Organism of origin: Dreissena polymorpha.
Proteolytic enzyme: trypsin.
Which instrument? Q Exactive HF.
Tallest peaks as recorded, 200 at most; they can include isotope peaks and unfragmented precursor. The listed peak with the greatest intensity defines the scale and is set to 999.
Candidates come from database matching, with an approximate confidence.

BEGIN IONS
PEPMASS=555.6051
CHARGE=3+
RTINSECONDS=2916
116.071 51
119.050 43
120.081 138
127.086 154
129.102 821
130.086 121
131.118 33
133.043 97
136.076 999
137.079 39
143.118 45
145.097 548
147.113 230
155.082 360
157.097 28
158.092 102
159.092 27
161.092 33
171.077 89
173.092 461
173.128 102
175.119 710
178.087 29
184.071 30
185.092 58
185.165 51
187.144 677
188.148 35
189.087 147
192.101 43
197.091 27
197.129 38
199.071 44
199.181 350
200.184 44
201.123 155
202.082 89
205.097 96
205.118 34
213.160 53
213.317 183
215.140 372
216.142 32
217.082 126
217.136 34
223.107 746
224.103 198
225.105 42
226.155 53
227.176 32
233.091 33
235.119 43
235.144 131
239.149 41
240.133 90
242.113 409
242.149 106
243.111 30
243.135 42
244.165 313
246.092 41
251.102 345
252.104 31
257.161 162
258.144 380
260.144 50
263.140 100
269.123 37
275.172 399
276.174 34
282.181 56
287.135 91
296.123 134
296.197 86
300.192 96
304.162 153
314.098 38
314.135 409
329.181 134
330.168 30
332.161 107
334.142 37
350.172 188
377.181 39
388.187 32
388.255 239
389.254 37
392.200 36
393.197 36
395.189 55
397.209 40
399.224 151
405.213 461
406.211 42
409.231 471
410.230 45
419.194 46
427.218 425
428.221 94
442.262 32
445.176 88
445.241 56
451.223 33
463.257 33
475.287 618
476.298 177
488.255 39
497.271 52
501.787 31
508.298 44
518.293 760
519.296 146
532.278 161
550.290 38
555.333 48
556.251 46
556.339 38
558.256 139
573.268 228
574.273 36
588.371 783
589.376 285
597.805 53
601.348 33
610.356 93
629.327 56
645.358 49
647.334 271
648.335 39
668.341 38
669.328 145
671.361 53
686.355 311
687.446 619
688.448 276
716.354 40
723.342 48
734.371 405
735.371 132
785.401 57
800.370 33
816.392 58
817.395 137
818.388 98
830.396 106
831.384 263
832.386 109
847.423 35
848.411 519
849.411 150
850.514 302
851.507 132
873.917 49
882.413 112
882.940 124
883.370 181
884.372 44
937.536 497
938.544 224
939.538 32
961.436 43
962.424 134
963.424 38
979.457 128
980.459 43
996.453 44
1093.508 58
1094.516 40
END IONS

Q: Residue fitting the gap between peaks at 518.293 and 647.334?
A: A difference of 129.041 is observed; it matches glutamate (E), residue mass 129.043.

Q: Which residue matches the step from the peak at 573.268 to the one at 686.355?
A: A gap of 113.087 fits leucine or isoleucine (L/I), residue mass 113.084.

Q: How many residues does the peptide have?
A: It contains 14 residues.

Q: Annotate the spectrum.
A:
y1 +R 175.119
y2 +E 304.162
y3 +T 405.213
y4 +L 518.293
y5 +E 647.334
y6 +S 734.371
y7 +N 848.411
y8 +M 979.457
b2 +KM 260.144
b5 +PSE 573.268
b5^2+ 287.135
b6 +I 686.355
b7 +M 817.395
y1-NH3 158.092
y3-NH3 388.187
y5-H2O 629.327
y6-H2O 716.354
y7-H2O 830.396
y7-NH3 831.384
y8-H2O 961.436
y8-NH3 962.424
b6-H2O 668.341
b6-NH3 669.328
b7-NH3 800.370
internal-PSE-H2O 296.123
internal-PSE 314.135
internal-SEI 330.168
internal-PSEI 427.218
internal-MPSE 445.176
internal-PSEIM 558.256
internal-PSEI M+1 428.221
y4 M+1 519.296
b5 M+1 574.273
y5 M+1 648.335
y6 M+1 735.371
y7-NH3 M+1 832.386
y7 M+1 849.411
y8-NH3 M+1 963.424
y8 M+1 980.459

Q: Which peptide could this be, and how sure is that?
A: {"KMPSEIMNSELTER": "99%"}

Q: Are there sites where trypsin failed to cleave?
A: missed=1; after K1.